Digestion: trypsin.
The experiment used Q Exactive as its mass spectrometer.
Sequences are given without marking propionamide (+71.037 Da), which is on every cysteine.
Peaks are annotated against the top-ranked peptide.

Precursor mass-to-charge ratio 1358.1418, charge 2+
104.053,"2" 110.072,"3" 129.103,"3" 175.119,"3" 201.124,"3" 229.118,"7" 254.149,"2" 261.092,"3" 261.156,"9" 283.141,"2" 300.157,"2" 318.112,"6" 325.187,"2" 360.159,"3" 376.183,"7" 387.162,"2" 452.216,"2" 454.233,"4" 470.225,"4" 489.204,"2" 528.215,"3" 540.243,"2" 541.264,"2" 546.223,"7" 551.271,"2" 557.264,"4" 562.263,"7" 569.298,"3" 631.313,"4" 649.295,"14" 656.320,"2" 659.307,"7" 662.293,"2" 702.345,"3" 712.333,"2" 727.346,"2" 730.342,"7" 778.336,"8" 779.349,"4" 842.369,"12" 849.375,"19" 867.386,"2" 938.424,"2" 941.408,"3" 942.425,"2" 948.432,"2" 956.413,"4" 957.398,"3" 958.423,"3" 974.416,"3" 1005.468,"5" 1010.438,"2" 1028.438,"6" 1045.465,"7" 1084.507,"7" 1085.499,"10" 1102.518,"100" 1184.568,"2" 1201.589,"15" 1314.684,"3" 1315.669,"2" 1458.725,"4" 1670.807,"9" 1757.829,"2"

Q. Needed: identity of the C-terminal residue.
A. Residue: lysine (K).

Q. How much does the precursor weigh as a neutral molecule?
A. By the relation M = (m/z − 1.00728) × 2, M is 2714.269 Da.

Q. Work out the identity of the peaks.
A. y2 261.156, y3 376.183, y4 562.263, y5 649.295, y6 778.336, y7 849.375, y8 948.432, y9 1005.468, y10 1102.518, y11 1201.589, y12 1314.684, y14 1458.725, y16 1670.807, y17 1757.829, b2 229.118, b3 360.159, b4 489.204, b5 546.223, b6 659.307, b7 730.342, b9 958.423, b10 1045.465, y1-18 129.103, y10-18 1084.507, y10-17 1085.499, y11-17 1184.568, b5-18 528.215, b7-18 712.333, b9-17 941.408, b10-17 1028.438, a2 201.124, a6 631.313, internal-VPG 254.149, internal-ME 261.092, internal-EGL 300.157, internal-MEG 318.112, internal-PGVA 325.187, internal-ANNS 387.162, internal-PGVAE 454.233, internal-PDGSI 470.225, internal-PGVAES 541.264, internal-PDGSIV 569.298, imm. M 104.053

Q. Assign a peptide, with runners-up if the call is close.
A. DLMEGLANNSPDGSIVPGVAESWDNK
Confidence: near certain, 99%

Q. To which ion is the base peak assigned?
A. Ion: y10. m/z: 1102.518. Corresponds to the last 10 residues (PGVAESWDNK), charge 1+.